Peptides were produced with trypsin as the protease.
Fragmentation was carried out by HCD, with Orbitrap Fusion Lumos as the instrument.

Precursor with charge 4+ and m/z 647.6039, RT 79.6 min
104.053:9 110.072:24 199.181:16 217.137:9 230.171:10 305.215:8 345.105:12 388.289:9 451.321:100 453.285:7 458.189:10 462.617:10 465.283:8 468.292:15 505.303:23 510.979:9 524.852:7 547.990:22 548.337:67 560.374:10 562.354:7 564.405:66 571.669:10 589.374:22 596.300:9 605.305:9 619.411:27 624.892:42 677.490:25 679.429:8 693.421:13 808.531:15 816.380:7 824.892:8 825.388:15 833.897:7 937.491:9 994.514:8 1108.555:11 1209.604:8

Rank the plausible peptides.
IITHPNFNGNTLDNDIMLIK(tmtpro) (99%)

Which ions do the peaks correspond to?
451.321 = y1; 564.405 = y2; 677.490 = y3; 808.531 = y4; 465.283 = b4; 937.491 = b8; 994.514 = b9; 1108.555 = b10; 1209.604 = b11; 605.305 = b11^2; 833.897 = b15^2; 596.300 = b11-H2O^2; 824.892 = b15-H2O^2; 825.388 = b15-NH3^2; 199.181 = a2; 345.105 = internal DND; 458.189 = internal LDND; 104.053 = imm. M; 110.072 = imm. H; 305.215 = whole tag

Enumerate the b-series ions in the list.
b4, b8, b9, b10, b11 and b15.